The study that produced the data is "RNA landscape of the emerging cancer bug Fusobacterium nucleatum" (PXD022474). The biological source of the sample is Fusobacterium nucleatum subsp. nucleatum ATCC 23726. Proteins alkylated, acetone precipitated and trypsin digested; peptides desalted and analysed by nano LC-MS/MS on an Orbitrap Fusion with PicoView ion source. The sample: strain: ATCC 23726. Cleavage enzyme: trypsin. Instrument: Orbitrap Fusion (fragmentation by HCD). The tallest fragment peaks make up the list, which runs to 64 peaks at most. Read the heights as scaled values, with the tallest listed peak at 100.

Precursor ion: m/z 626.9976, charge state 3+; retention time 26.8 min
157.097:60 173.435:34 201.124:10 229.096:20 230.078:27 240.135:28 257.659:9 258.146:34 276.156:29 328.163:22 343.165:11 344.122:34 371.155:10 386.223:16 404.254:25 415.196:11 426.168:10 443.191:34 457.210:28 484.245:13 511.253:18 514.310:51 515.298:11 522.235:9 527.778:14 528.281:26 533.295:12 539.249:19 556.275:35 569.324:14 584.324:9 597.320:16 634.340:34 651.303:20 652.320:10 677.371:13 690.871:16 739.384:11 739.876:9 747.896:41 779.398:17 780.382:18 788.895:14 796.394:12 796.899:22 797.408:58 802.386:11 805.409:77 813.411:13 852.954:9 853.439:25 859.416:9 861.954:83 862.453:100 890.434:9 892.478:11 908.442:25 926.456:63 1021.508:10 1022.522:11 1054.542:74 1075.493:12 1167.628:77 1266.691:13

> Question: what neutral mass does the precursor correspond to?
1877.971 Da, which is the difference m/z − 1.00728 multiplied by 3.

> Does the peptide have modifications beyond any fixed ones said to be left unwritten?
No modifications to list.

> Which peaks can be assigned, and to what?
157.10 is b2; 229.10 is internal NN; 230.08 is internal DN; 258.15 is y2-H2O; 276.16 is y2; 328.16 is internal NNV; 343.17 is internal LDN; 344.12 is internal DNN; 404.25 is y3; 443.19 is internal DNNV; 527.78 is y8^2+; 533.30 is y4; 584.32 is y9^2+; 634.34 is y5; 690.87 is y11^2+; 739.38 is y12-NH3^2+; 747.90 is y12^2+; 779.40 is y6-H2O; 780.38 is y6-NH3; 796.39 is y13-H2O^2+; 796.90 is y13-NH3^2+; 797.41 is y6; 805.41 is y13^2+; 852.95 is y14-H2O^2+; 853.44 is y14-NH3^2+; 861.95 is y14^2+; 862.45 is y14^2+ isotope; 908.44 is y7-H2O; 926.46 is y7; 1054.54 is y8; 1167.63 is y9; 1266.69 is y10

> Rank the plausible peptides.
GVLDNNVIKEYTEKEK
Probability correct: 99%